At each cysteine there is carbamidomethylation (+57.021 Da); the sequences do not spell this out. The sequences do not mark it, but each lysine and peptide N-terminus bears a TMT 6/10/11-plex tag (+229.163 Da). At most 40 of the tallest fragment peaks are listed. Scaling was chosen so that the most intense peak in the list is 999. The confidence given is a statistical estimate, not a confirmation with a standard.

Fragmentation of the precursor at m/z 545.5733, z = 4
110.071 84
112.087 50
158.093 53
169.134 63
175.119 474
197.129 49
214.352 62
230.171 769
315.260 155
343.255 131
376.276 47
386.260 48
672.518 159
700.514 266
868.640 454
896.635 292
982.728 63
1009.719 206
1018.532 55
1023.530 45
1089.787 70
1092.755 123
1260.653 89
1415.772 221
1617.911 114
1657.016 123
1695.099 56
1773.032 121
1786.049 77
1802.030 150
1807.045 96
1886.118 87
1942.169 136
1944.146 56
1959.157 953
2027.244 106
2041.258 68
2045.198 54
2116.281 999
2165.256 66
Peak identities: 175.119: y1, 1023.530: y6, 343.255: b1, 700.514: b2, 896.635: b4, 1009.719: b5, 158.093: y1-17, 1415.772: y10-64, 1773.032: y11-64, 1092.755: b6-64, 1695.099: b9-64, 315.260: a1, 672.518: a2, 868.640: a4, 112.087: imm R-17, 230.171: whole tag
Likeliest peptide: IKPVLM(ox)MNKMDR 0.95
Mods: oxidation on M6; Explained intensity: 49%; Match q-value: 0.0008; From protein: Elongation factor 2 (EEF2, P13639); Observed mass: 2178.264 Da; Stretches of unproven order: P3-V4, M7-D11

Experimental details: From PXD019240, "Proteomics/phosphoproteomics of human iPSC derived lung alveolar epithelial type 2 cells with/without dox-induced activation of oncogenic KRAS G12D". The biological source of the sample is Homo sapiens. Sample details: strain: iPSC line with NKX2-1 GFP and SFTPC tdTomato reporters; material: iPSC-derived alveolar epithelial type 2 cells; genotype: doxycycline-inducible KRAS G12D in AAVS1; extract: whole proteome; tmt mix: doxycycline vs vehicle. Protease: trypsin. Data were collected on Q Exactive HF-X. Processing: isotope clusters collapsed and converted to charge 1; other peaks left as measured.